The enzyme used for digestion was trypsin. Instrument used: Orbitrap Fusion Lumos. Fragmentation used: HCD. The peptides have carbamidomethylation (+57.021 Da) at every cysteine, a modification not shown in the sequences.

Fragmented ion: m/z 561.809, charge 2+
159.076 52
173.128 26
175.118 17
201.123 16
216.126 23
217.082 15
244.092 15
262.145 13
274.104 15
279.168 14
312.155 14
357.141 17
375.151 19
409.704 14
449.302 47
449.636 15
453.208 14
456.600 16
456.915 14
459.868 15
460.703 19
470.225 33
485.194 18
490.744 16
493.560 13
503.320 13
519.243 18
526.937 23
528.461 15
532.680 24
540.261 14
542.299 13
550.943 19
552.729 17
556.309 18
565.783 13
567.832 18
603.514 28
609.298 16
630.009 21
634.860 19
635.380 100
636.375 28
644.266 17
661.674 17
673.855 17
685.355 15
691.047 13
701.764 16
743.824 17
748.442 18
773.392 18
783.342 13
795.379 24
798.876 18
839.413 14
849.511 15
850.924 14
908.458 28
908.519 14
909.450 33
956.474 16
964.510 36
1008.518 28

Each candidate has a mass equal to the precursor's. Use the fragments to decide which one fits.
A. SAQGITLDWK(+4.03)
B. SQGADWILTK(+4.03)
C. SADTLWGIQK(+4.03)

SADTLWGIQK(+4.03), choice C.

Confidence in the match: 0.99
Peak identities: 159.076 = b2, 274.104 = b3, 357.141 = b4-H2O, 375.151 = b4, 449.302 = y4, 470.225 = b5-H2O, 635.380 = y5, 849.511 = y7